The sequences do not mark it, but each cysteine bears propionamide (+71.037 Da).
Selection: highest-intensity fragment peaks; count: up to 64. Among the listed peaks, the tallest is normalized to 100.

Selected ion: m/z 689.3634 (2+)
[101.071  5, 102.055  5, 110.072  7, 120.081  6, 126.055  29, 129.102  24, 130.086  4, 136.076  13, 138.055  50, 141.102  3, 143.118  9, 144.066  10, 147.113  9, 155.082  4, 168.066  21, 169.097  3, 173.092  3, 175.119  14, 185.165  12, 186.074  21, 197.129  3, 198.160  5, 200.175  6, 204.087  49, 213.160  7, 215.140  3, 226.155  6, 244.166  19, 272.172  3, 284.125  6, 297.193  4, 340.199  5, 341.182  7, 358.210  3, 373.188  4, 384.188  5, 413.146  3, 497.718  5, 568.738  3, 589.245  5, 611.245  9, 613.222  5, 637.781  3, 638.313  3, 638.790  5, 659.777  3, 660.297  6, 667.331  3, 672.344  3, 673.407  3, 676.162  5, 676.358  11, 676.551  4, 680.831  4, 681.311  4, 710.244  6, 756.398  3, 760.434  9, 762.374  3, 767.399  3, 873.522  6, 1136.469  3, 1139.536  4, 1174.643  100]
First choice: ATEISTAVVQR and O-linked sugar of composition HexNAc1 (+203.079 Da), position not fixed by the fragments
Confidence in the match: probable, 90%
Neutral mass: 1376.712 Da
Explained peaks: 101.071 immonium Q, 102.055 immonium E, 138.055 HexNAc fragment oxonium, 144.066 HexNAc fragment oxonium, 155.082 b2-H2O, 168.066 HexNAc-2H2O oxonium, 173.092 b2, 175.119 y1, 186.074 HexNAc-H2O oxonium, 204.087 HexNAc oxonium, 284.125 b3-H2O, 673.407 y6, 760.434 y7, 873.522 y8, 1174.643 Y0

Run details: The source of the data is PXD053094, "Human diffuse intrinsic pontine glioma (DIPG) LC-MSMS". The biological material was derived from Homo sapiens. Experimental condition: material: anti-Flag immunoprecipitate from whole-cell lysate; extract: Flag affinity pull-down, SDS-PAGE gel bands. Proteolysis was carried out with trypsin. Instrument = Q Exactive HF; fragmentation = HCD.